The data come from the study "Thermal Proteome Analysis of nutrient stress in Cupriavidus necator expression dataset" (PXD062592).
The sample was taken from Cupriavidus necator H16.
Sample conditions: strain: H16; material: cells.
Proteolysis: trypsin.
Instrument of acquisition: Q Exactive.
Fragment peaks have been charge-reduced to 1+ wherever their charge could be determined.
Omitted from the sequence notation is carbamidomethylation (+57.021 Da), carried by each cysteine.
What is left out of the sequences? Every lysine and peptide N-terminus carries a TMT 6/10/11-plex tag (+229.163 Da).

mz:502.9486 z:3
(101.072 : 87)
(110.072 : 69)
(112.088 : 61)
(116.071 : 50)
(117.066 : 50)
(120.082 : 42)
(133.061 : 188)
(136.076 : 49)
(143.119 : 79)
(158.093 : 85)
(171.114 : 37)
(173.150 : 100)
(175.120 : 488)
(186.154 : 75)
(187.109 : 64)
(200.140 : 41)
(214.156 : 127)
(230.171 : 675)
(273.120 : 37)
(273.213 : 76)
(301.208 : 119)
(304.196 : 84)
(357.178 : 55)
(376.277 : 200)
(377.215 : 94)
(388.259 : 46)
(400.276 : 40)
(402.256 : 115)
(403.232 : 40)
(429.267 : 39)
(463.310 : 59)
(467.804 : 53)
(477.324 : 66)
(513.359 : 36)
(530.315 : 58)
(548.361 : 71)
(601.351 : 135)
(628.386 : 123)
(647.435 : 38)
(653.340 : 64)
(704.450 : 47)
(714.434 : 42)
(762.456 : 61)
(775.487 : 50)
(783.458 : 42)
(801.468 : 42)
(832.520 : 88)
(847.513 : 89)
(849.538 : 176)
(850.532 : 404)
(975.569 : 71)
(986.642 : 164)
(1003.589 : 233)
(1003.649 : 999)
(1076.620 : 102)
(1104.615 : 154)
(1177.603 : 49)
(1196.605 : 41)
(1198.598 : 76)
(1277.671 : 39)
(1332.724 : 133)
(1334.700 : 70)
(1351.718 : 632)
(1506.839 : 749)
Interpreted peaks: 175.120 is y1; 403.232 is y3; 847.513 is b3; 975.569 is b4; 1104.615 is b5; 1332.724 is b7; 158.093 is y1-NH3; 273.120 is y2-NH3; 1076.620 is a5; 1506.839 is p; 101.072 is immonium Q; 112.088 is immonium R-NH3; 230.171 is intact tag
Peptide candidates:
- MKEQEIDR (probable, 90%)
Modified residues: only the fixed ones
Chemical formula: C58[13C]8H113N15[15N]2O20S
Calculated monoisotopic mass: 1505.8278 Da
Mass error: -2.5 ppm
Bond coverage: 4 of 7
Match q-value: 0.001
Species: Cupriavidus necator
Precursor neutral mass: 1505.824 Da
Residues whose order the peaks leave open: M1-E3, I6-D7